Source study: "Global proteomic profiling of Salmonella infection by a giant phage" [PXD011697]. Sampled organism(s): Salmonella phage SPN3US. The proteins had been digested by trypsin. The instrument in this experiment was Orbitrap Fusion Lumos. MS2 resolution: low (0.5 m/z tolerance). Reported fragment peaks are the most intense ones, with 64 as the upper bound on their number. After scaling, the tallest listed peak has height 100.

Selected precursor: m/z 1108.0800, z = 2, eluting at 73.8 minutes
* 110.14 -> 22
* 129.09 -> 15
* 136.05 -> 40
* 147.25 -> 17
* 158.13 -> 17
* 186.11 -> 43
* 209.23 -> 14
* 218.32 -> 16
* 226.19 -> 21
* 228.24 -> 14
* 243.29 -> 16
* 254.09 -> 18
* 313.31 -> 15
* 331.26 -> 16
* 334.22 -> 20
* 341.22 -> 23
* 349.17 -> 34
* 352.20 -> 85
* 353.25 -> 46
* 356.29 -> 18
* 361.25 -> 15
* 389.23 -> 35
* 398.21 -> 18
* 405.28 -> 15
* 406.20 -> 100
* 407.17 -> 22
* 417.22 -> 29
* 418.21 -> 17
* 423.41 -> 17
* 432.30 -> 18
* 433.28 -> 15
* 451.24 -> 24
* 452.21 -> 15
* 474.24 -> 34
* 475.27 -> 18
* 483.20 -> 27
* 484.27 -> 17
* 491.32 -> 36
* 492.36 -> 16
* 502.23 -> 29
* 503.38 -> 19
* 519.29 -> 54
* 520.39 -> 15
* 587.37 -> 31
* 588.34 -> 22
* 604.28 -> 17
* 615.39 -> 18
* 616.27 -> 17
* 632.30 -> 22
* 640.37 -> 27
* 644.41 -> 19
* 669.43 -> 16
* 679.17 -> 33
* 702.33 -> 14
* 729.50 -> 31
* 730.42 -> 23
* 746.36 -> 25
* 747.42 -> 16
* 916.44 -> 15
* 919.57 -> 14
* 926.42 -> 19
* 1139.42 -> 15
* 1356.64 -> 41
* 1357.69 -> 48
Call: NAYGILGGIPQSEFQHATIAK (very high, 99%)
Mods: none
Precursor mass error: +1.0 ppm
Backbone bonds with an ion: 13 of 20
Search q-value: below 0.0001
Observed mass: 2214.145 Da
Order taken from the database: N1-A2, P10-Q15
Annotation:
- y1, 147.25
- y2, 218.32
- y3, 331.26
- y4, 432.30
- y5, 503.38
- y6, 640.37
- y12, 1356.64
- y12(2+), 679.17
- b2, 186.11
- b3, 349.17
- b4, 406.20
- b5, 519.29
- b6, 632.30
- b8, 746.36
- y1-H2O, 129.09
- y3-H2O, 313.31
- b4-NH3, 389.23
- b5-NH3, 502.23
- b6-NH3, 615.39
- a2, 158.13
- a5, 491.32
- a6, 604.28
- immonium H, 110.14
- immonium Y, 136.05
- b4+i, 407.17
- b5+i, 520.39